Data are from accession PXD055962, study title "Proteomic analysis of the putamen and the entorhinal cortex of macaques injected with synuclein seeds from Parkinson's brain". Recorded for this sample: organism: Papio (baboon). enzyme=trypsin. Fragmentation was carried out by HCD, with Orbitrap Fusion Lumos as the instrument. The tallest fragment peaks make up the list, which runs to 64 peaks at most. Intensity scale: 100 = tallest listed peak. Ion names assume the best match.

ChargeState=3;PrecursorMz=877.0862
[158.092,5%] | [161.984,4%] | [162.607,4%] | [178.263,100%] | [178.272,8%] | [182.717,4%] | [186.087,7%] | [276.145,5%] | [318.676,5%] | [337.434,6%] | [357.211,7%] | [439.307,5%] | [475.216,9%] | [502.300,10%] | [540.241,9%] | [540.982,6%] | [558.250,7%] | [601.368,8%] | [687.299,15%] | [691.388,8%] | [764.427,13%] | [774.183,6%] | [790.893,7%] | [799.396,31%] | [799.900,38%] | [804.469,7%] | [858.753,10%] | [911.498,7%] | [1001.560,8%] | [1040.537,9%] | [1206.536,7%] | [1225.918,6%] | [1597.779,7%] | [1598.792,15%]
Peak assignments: 799.900 = y13^2 13C, 799.396 = y13^2, 687.299 = int(PPESFE), 764.427 = y6, 502.300 = y4, 540.241 = b6-H2O, 1040.537 = y8, 475.216 = int(PFTE), 601.368 = y5, 1597.779 = y13, 558.250 = b6, 911.498 = y7, 186.087 = b2, 357.211 = y3-NH3, 158.092 = a2
Sequence: NAGESVPFTEPPESFEFYVQQVK (highly likely)
Modifications: none
Elemental formula: C121H173N27O39
Monoisotopic mass: 2628.2384 Da
Intensity explained: 45%
Bond coverage: 8 of 22
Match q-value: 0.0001
Observed mass: 2628.237 Da
Stretches of unproven order: N1-A2, G3-V6, P7-E10, P11-F15, Q20-K23